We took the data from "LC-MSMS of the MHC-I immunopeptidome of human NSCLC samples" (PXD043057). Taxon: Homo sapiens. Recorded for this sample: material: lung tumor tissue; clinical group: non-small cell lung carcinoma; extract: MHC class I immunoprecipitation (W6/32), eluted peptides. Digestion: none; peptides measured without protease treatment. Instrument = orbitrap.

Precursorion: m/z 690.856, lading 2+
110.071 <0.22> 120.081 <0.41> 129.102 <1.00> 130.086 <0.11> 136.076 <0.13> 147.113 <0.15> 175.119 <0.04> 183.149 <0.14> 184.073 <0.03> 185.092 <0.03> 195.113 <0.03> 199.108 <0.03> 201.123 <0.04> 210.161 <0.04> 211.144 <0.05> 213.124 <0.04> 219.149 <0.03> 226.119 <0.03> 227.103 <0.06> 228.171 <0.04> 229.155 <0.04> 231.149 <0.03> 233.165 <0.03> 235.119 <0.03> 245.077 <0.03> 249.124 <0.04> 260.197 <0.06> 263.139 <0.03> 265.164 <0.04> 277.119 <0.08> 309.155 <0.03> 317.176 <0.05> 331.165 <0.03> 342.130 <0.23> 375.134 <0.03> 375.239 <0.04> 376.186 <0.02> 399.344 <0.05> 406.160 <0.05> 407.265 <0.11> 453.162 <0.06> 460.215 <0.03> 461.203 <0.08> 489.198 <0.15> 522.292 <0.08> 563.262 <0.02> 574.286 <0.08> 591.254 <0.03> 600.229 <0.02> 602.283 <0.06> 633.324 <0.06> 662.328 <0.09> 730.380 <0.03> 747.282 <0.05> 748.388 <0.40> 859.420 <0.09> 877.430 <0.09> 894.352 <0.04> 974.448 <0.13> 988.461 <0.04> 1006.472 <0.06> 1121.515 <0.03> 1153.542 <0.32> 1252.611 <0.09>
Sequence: KVFEEPEDFLK, probability 99%
PTMs: none; Formula: C65H97N13O20; Theoretical neutral mass: 1379.6973 Da; Explained intensity: 72%; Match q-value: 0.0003; Organism: Homo sapiens; Neutral mass: 1379.697 Da
Fragment assignments:
110.071 <0.22> [unassigned] 120.081 <0.41> [F immonium] 129.102 <1.00> [y1-H2O] 130.086 <0.11> [y1-NH3] 136.076 <0.13> [unassigned] 147.113 <0.15> [y1] 175.119 <0.04> [unassigned] 183.149 <0.14> [unassigned] 184.073 <0.03> [unassigned] 185.092 <0.03> [unassigned] 195.113 <0.03> [unassigned] 199.108 <0.03> [int. EP-CO] 201.123 <0.04> [unassigned] 210.161 <0.04> [b2-H2O] 211.144 <0.05> [b2-NH3] 213.124 <0.04> [unassigned] 219.149 <0.03> [unassigned] 226.119 <0.03> [unassigned] 227.103 <0.06> [int. EP] 228.171 <0.04> [b2] 229.155 <0.04> [unassigned] 231.149 <0.03> [unassigned] 233.165 <0.03> [unassigned] 235.119 <0.03> [unassigned] 245.077 <0.03> [int. ED] 249.124 <0.04> [int. FE-CO] 260.197 <0.06> [y2] 263.139 <0.03> [unassigned] 265.164 <0.04> [unassigned] 277.119 <0.08> [int. FE] 309.155 <0.03> [unassigned] 317.176 <0.05> [unassigned] 331.165 <0.03> [unassigned] 342.130 <0.23> [int. PED] 375.134 <0.03> [unassigned] 375.239 <0.04> [b3] 376.186 <0.02> [int. VFE] 399.344 <0.05> [unassigned] 406.160 <0.05> [int. FEE] 407.265 <0.11> [y3] 453.162 <0.06> [unassigned] 460.215 <0.03> [unassigned] 461.203 <0.08> [unassigned] 489.198 <0.15> [int. PEDF] 522.292 <0.08> [y4] 563.262 <0.02> [unassigned] 574.286 <0.08> [unassigned] 591.254 <0.03> [unassigned] 600.229 <0.02> [unassigned] 602.283 <0.06> [int. PEDFL] 633.324 <0.06> [b5] 662.328 <0.09> [unassigned] 730.380 <0.03> [b6] 747.282 <0.05> [unassigned] 748.388 <0.40> [y6] 859.420 <0.09> [b7] 877.430 <0.09> [y7] 894.352 <0.04> [unassigned] 974.448 <0.13> [b8] 988.461 <0.04> [y8-H2O] 1006.472 <0.06> [y8] 1121.515 <0.03> [b9] 1153.542 <0.32> [y9] 1252.611 <0.09> [y10]